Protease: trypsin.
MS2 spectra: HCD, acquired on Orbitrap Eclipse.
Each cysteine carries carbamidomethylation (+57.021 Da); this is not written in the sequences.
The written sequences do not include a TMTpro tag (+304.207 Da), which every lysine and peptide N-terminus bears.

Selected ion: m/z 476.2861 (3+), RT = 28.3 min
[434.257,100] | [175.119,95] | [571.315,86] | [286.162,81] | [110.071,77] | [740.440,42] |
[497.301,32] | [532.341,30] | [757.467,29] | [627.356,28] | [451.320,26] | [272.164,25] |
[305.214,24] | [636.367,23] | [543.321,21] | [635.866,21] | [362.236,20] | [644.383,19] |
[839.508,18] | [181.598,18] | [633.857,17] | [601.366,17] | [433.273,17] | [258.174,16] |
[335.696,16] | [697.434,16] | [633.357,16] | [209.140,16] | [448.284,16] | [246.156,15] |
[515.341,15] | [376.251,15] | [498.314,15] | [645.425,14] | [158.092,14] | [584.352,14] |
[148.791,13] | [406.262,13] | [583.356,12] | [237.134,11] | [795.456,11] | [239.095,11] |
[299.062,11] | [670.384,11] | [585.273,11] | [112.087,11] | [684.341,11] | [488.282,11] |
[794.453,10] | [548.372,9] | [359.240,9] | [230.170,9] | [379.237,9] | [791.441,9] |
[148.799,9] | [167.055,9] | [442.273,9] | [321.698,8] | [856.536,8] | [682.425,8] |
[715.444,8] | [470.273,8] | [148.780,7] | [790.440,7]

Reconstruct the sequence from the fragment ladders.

Precursor (3+) at m/z 476.2861: neutral mass 1425.836 Da.

y-ion series, C-terminus onward, starting at 19.018 (water plus a proton):
y1 175.119: +156.101 = R
y? 515.341: +340.222 = a gap, left open
y? 644.383: +129.042 = E
y? 757.467: +113.084 = L/I
y? 856.536: +99.069 = V
Step from the last y ion to MH+: 570.31 = a gap that may be E + H, after taking off the terminal +304.21 (this step gives no order)

From a start of one proton (1.007), the b ions read from the N-terminal end:
b1 434.257: +433.250 = E with the terminal +304.21
b2 571.315: +137.058 = H
b3 670.384: +99.069 = V

The steps fix EHVLE[340.222]R, where a mass stands for residues that they leave open. L = Leu or Ile.

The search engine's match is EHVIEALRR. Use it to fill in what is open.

The gap of 340.222 is ALR, calculated 340.222.
The peptide's calculated mass is 1425.838 Da.

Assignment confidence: 0.99
Peak labels: H immonium at 110.071; R-17 immonium at 112.087; y1-17 at 158.092; y1 at 175.119; internal HV-28 at 209.140; internal HV at 237.134; y4^2 at 258.174; b2^2 at 286.162; cleaved tag at 305.214; b3^2 at 335.696; y6^2 at 379.237; a1 at 406.262; b1 at 434.257; internal EALR at 470.273; y8^2 at 497.301; y4-17 at 498.314; y4 at 515.341; a2 at 543.321; b2 at 571.315; y5-17 at 627.356; y5 at 644.383; b3 at 670.384; y6-17 at 740.440; y6 at 757.467; y7-17 at 839.508; y7 at 856.536